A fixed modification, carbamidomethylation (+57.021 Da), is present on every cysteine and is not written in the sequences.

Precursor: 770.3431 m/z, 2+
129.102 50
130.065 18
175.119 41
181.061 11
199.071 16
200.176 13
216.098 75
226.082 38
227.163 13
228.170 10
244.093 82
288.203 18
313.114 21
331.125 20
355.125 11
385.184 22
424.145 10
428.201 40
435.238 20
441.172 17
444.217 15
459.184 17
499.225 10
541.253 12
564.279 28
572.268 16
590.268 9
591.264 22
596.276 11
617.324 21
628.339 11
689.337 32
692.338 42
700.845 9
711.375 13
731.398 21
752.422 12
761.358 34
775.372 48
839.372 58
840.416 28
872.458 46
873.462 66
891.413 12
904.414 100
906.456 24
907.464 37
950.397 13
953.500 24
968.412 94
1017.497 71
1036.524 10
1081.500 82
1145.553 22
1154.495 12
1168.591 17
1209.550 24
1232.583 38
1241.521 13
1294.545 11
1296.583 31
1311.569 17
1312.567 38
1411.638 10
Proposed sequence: NESQLEM(ox)QEM(ox)IR [almost certain]
Mods: oxidation on M7 and oxidation on M10
Elemental formula: C60H102N18O25S2
Bond coverage: 10 of 11
Order not shown by the fragments: N1-E2
Fragment annotation: y(1) 175.119, a(2) 216.098, b(2)-H2O 226.082, b(2) 244.093, y(2) 288.203, b(3)-H2O 313.114, b(3) 331.125, y(3) 435.238, b(4)-H2O 441.172, b(4) 459.184, y(8)++ 541.253, y(4) 564.279, b(5) 572.268, y(9)-H2O++ 596.276, y(5)-CH4SO 628.339, y(5) 692.338, y(6)-CH4SO 775.372, y(6) 839.372, y(7)-CH4SO 904.414, y(7)-H2O 950.397, y(7) 968.412, y(8)-CH4SO 1017.497, y(8) 1081.500, y(9)-CH4SO 1145.553, y(9) 1209.550, y(10) 1296.583

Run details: The sample is from Lathyrus oleraceus. Conditions of this sample: material: chloroplast membrane fraction; extract: sucrose gradient membrane fraction, in-gel tryptic digest. Proteins were proteolysed with trypsin. The peptides were measured on Orbitrap Eclipse.